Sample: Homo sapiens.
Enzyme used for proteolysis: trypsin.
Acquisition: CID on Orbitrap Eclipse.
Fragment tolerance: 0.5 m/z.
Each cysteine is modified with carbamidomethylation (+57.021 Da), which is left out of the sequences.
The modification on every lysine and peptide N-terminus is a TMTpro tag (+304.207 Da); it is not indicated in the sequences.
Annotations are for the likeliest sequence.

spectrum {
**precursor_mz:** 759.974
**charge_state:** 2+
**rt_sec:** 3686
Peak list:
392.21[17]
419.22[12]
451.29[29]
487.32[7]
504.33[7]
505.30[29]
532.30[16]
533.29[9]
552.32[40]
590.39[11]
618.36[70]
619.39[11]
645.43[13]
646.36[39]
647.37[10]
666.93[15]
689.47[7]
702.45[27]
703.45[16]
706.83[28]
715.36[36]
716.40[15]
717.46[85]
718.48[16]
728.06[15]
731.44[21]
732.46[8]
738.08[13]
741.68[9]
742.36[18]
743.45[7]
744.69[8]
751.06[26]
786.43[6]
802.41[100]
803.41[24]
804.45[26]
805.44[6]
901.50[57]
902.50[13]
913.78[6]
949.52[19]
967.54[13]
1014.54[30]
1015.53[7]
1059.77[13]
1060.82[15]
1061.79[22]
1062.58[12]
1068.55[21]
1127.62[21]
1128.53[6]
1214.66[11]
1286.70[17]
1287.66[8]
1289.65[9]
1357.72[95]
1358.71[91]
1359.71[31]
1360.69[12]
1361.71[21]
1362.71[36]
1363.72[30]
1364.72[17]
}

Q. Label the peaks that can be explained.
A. 451.29: y(1) +K; 552.32: y(2) +T; 715.36: y(3) +Y; 802.41: y(4) +S; 901.50: y(5) +V; 1014.54: y(6) +L; 1127.62: y(7) +L; 392.21: b(1) +S; 505.30: b(2) +L; 618.36: b(3) +L; 717.46: b(4) +V; 804.45: b(5) +S; 967.54: b(6) +Y; 1068.55: b(7) +T; 487.32: b(2)-H2O; 786.43: b(5)-H2O; 949.52: b(6)-H2O; 590.39: a(3); 689.47: a(4); 751.06: parent-H2O++; 619.39: b(3) isotope; 716.40: y(3) isotope; 718.48: b(4) isotope; 803.41: y(4) isotope; 805.44: b(5) isotope; 902.50: y(5) isotope; 1015.53: y(6) isotope; 1128.53: y(7) isotope

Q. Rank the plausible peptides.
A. SLLVSYTK, 0.99

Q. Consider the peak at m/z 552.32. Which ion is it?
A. mz=552.32; ion=y(2); description=the last 2 residues (TK), charge 1+

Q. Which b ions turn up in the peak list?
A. b1, b2, b3, b4, b5, b6 and b7.

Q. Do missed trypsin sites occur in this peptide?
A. No.

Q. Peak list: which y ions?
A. y1, y2, y3, y4, y5, y6 and y7.